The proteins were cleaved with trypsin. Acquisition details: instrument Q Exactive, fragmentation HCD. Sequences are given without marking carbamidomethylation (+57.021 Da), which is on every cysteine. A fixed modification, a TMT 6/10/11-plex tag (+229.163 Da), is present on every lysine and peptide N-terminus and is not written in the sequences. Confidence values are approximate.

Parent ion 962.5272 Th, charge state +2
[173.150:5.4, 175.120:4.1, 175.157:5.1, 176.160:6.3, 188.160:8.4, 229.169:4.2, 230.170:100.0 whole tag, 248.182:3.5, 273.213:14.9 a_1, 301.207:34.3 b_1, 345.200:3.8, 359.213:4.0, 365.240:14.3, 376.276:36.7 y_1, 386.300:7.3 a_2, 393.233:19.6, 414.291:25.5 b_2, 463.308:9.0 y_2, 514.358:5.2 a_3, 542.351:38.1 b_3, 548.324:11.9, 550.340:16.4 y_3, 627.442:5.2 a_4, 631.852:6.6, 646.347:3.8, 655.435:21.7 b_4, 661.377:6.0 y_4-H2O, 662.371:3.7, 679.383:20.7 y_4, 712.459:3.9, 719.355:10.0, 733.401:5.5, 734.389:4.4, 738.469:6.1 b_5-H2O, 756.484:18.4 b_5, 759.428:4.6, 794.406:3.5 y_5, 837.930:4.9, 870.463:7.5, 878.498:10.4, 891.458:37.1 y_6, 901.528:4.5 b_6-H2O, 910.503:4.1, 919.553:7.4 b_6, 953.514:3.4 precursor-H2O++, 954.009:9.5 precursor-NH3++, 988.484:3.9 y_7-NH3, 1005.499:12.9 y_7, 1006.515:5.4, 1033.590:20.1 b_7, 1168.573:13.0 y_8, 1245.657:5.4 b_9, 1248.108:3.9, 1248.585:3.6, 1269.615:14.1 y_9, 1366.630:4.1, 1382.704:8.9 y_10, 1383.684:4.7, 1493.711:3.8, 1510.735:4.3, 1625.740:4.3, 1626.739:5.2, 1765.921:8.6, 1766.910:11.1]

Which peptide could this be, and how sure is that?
{"AIQLTYNPDESSK": 0.99}

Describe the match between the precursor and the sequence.
The theoretical value, m/z 962.5250, yields a relative error of +2.3 ppm.

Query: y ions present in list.
y1, y2, y3, y4, y5, y6, y7, y8, y9 and y10.

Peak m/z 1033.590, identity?
m/z 1033.590 is b_7: the first 7 residues (AIQLTYN), charge 1+.

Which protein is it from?
Fibrinogen gamma chain (FGG, P02679), residues 89 to 101.